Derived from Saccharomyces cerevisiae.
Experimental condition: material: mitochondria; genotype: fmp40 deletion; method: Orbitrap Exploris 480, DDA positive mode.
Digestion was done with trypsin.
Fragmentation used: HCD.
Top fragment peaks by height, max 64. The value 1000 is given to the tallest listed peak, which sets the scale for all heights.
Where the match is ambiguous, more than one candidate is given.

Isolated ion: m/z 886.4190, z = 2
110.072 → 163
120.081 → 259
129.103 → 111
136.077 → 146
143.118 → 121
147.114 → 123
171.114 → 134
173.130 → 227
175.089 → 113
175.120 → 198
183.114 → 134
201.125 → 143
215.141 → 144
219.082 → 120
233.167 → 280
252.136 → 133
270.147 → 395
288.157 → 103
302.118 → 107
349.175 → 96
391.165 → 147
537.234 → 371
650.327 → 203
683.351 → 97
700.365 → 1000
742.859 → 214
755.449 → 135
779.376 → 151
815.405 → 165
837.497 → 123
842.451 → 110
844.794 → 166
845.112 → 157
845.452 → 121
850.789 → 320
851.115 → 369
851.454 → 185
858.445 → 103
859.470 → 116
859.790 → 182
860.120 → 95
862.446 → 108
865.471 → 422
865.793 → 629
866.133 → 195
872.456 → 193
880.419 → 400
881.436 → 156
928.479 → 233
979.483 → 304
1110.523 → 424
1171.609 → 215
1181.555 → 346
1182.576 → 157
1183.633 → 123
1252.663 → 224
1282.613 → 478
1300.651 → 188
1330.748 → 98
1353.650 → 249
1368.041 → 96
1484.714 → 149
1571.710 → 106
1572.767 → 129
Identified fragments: 129.103 is y_1-H2O, 147.114 is y_1, 173.130 is a_2, 183.114 is b_2-H2O, 201.125 is b_2, 270.147 is b_3-H2O, 288.157 is b_3, 349.175 is y_3, 391.165 is int(TSMA), 537.234 is y_5, 650.327 is y_6, 742.859 is y_14++, 779.376 is y_7, 880.419 is y_8, 979.483 is y_9, 1110.523 is y_10, 1181.555 is y_11, 1282.613 is y_12, 1353.650 is y_13, 1484.714 is y_14, 1571.710 is y_15
Putative peptide: VTSMATAMVTELGMSDK
Confidence: almost certain
Also possible: none found
PTMs: none; Chemical formula: C72H126N18O27S3; Precursor error: +1.8 ppm; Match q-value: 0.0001; Protein match: Mitochondrial inner membrane m-AAA protease component YTA12 (YTA12, P40341); Location: 693-709; Organism: Saccharomyces cerevisiae; Order not fixed by the main ion series: V1-T2, G13-M14, S15-D16